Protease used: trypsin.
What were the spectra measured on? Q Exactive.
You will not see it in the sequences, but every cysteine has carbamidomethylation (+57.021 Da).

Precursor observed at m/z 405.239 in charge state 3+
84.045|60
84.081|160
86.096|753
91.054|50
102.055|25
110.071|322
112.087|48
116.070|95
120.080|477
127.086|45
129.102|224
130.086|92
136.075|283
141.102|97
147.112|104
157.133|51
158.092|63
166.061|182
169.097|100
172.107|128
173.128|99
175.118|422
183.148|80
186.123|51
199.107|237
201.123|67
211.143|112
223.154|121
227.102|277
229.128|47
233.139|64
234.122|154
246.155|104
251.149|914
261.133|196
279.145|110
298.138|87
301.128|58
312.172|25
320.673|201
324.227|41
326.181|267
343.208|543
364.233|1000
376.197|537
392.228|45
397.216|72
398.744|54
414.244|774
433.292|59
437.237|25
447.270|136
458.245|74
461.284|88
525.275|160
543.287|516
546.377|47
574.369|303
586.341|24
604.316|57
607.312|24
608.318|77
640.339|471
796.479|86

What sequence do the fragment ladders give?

Since the precursor at m/z 405.239 has charge 3+, its neutral mass is 1212.695 Da.

From the C-terminus, the y series, with water plus one proton (19.018) as its origin:
y1 175.118: +156.100 = R
y2 246.155: +71.037 = A
y3 343.208: +97.053 = P
y4 414.244: +71.036 = A
y5 543.287: +129.043 = E
y6 640.339: +97.052 = P
Last y -> MH+ (whole peptide): 573.36 = a stretch of undetermined residues

Reading the b ions from the N-terminus, with a proton (1.007) as the start:
b2 251.149: +250.142 = perhaps H + L/I (order unknown)
b3 364.233: +113.084 = L/I
b4 461.284: +97.051 = P
b5 574.369: +113.085 = L/I

Putting the steps together: {250.142}LPLPEAPAR. This is not a full sequence. L = Leu or Ile.

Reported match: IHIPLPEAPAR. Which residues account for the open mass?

250.142: IH, 250.143 by calculation
Whole peptide: calculated 1212.698 Da, measured 1212.695.

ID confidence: near certain
Peaks accounted for: y1+ (175.118), y2+ (246.155), y3+ (343.208), y3++ (172.107), y4+ (414.244), y5+ (543.287), y6+ (640.339), y6++ (320.673), b2+ (251.149), b3+ (364.233), b4+ (461.284), b5+ (574.369), y1-NH3+ (158.092), y2-NH3+ (229.128), y3-NH3+ (326.181), y4-NH3+ (397.216), y5-H2O+ (525.275), b2-H2O+ (233.139), a2+ (223.154), a4+ (433.292), a5+ (546.377), int AP-CO (141.102), int AP (169.097), int IP-CO (183.148), int PE-CO (199.107), int IP (211.143), int PE (227.102), int PEA (298.138), int IPL (324.227), int PLPE (437.237), Imm-E-H2O (84.045), Imm-L/I (86.096), Imm-E (102.055), Imm-H (110.071), Imm-R-NH3 (112.087)